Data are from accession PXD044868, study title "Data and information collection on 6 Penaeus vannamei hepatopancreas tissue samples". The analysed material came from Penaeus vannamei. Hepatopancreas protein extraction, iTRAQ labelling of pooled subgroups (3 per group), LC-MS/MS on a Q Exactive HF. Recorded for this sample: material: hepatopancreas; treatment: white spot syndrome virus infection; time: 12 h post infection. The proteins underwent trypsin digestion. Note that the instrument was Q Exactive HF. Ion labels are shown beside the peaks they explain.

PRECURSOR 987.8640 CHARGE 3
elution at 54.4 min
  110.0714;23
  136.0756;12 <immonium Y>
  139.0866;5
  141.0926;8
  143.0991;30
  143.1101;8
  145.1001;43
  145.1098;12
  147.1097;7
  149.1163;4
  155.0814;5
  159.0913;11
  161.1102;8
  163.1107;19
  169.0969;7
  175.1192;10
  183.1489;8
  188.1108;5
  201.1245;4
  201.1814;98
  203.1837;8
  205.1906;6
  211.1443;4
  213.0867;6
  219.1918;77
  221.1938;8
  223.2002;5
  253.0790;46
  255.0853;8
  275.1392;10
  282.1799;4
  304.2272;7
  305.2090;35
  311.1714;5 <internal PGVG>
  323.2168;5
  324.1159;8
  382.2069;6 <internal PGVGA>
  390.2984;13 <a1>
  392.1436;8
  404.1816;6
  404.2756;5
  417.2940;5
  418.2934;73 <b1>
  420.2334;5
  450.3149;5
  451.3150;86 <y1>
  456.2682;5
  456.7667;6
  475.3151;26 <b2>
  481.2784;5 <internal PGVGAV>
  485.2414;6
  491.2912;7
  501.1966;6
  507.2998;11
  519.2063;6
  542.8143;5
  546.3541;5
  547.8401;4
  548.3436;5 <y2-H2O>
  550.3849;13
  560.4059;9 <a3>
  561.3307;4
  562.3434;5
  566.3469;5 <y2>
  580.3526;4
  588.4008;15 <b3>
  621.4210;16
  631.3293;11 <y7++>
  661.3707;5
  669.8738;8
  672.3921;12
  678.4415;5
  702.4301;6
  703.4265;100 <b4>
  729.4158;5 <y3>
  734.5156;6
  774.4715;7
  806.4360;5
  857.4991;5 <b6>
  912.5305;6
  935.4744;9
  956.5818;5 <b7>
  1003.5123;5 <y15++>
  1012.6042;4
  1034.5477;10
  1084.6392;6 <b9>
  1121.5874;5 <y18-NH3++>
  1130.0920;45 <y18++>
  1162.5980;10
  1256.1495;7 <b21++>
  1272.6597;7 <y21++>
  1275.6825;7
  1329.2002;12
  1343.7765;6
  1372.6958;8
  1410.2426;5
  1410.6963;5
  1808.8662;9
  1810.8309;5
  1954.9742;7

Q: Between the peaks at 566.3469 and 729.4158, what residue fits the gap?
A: Observed 163.0689, residue mass 163.0633, matched to tyrosine (Y).

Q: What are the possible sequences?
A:
* (+304.21)-LGLDPGVGAVVVGFDRDFNYDK(+304.21) | 0.99
Probable second peptide in the scan: (+304.21)-WSLDEVQLSDM(+15.99)SLQDYIAVK(+304.21) (3+, m/z 988.85): y2 at 550.3849 | y3 at 621.4210 | b4 at 806.4360 | b5 at 935.4744 | y6 at 1012.6042 | b6 at 1034.5477